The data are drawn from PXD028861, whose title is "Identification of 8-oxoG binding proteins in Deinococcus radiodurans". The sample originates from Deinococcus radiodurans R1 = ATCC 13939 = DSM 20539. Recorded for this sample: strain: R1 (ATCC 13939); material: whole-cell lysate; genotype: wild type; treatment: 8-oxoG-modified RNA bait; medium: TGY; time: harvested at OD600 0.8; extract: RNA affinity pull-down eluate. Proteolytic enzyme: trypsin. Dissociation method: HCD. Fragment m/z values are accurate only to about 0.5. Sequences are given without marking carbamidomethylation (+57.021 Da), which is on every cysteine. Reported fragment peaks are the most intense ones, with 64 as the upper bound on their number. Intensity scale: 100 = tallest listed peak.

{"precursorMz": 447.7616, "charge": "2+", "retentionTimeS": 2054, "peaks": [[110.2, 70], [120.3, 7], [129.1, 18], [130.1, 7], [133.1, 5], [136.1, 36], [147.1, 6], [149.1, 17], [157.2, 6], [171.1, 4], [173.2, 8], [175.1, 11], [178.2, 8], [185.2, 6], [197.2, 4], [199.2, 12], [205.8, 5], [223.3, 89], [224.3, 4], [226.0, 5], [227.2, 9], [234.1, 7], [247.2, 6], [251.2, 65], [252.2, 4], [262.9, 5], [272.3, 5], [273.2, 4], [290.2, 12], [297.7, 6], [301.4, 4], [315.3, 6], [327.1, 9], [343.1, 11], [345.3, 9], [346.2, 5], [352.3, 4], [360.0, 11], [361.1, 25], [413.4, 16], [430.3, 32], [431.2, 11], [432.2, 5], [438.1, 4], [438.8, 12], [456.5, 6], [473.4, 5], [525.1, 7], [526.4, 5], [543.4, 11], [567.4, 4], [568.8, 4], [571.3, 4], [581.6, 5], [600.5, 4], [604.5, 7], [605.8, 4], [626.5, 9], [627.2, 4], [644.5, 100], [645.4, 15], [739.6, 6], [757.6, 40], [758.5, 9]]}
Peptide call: HLTLPTGR
Est. probability: 0.95
PTMs: none | Chemical formula: C39H67N13O11 | Calculated monoisotopic mass: 893.5083 Da | Error: +0.4 ppm | Matched intensity: 46% | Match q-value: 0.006 | Protein match: tRNA(Ile)-lysidine synthase (tilS, Q9RV23) | Residues: 298-305 | Precursor neutral mass: 893.509 Da
Fragment ions: y1 = 175.1, y4 = 430.3, y5 = 543.4, y6 = 644.5, y7 = 757.6, b2 = 251.2, b3 = 352.3, y1-H2O = 157.2, y3-H2O = 315.3, y7-H2O = 739.6, a2 = 223.3, prec-H2O++ = 438.8, y4 iso1 = 431.2, y7 iso1 = 758.5